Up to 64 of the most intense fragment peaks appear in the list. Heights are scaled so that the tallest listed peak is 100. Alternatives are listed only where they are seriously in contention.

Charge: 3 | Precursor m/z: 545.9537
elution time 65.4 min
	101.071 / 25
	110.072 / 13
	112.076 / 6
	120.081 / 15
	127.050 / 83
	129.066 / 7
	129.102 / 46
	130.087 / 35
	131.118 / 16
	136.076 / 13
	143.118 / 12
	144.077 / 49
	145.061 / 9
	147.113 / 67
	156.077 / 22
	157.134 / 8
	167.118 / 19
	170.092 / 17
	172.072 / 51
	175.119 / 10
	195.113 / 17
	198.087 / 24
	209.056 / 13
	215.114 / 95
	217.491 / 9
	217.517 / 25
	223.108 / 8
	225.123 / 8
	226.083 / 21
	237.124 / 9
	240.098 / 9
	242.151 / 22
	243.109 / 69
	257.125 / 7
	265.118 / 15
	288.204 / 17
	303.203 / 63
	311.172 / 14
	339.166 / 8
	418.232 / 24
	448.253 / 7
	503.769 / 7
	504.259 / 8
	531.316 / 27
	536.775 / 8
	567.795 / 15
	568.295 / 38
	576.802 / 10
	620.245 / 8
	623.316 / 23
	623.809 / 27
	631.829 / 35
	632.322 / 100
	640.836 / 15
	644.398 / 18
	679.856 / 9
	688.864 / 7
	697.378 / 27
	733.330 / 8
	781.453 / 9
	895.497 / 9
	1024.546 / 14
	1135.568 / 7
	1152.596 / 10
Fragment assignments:
y1 +K	147.11
y3 +GV	303.20
y4 +D	418.23
y5 +I	531.32
y6 +I	644.40
y7 +H	781.45
y8 +N	895.50
y8++	448.25
y9 +E	1024.55
y10 +Q	1152.60
y10++	576.80
y11++ +Q	640.84
y12++ +L	697.38
b1 +[Carbamidomethyl]-N	172.07
b2 +A	243.11
y1-H2O	129.10
y1-NH3	130.09
y9-H2O++	503.77
y9-NH3++	504.26
y10-NH3	1135.57
y10-H2O++	567.80
y10-NH3++	568.30
y11-H2O++	631.83
y11-NH3++	632.32
y12-NH3++	688.86
b2-NH3	226.08
b3-NH3	339.17
a1	144.08
a2	215.11
LQ internal	242.15
QQ internal	257.13
immonium Q	101.07
immonium H	110.07
Leading candidate: [Carbamidomethyl]-NALQQENHIIDGVK
Conf.: 80%

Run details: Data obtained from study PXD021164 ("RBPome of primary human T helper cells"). The sample derives from Homo sapiens. Experimental condition: material: CD4+ T helper cells (TH0 culture); treatment: UV crosslinking; extract: oligo-dT RNA interactome capture eluate, RNase treated. Digested with trypsin. The spectra come from Q Exactive HF, and fragmentation was by HCD.